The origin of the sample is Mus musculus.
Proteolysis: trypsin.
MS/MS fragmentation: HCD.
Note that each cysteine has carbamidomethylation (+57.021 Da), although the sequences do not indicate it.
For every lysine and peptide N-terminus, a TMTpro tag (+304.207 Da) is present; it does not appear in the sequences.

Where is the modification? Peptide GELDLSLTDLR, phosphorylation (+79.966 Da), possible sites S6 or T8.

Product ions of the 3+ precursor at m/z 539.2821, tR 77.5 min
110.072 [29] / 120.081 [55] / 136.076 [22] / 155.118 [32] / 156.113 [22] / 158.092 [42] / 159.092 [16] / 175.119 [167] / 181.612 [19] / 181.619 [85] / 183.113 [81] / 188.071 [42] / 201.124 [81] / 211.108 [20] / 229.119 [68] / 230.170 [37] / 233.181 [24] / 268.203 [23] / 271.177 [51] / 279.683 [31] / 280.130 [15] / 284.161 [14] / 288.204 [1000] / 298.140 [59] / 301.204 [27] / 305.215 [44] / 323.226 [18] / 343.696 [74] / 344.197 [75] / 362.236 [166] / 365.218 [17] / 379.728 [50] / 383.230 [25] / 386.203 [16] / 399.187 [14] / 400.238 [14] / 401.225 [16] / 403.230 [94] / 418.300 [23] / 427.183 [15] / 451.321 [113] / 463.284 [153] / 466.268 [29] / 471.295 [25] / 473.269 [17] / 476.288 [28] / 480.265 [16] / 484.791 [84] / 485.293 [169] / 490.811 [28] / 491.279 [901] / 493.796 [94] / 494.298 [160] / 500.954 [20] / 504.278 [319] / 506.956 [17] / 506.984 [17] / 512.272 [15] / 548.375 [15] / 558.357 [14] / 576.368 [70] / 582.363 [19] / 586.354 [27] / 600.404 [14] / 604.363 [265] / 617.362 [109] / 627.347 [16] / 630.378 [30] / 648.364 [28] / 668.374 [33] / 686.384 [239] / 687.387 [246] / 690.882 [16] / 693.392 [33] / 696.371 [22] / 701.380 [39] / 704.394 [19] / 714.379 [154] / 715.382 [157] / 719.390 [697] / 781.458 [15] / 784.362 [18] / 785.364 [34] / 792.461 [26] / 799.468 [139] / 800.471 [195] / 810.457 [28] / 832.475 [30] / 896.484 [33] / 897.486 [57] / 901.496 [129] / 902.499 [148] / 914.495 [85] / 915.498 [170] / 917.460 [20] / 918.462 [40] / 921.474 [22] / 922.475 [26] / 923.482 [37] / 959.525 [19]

The site is S6: GELDLS(ph)LTDLR. y4 at 504.278 and y5 at 617.362 can be explained by S6 but not by T8.

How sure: almost certain
Peak annotations: y1-17 (158.092); y1 (175.119); internal-LD-28 (201.124); internal-LD (229.119); y2-17 (271.177); y2 (288.204); whole tag (305.215); y6-98^2 (343.696); b1 (362.236); y3-17 (386.203); y7-98^2 (400.238); y3 (403.230); a2 (463.284); b2-18 (473.269); b2 (491.279); y4 (504.278); a3 (576.368); b3-18 (586.354); b3 (604.363); y5 (617.362); y6-98 (686.384); b4-18 (701.380); b4 (719.390); y6 (784.362); y7-98 (799.468); b5 (832.475); b6-98 (901.496); b6-98 iso1 (902.499); y8-98 (914.495)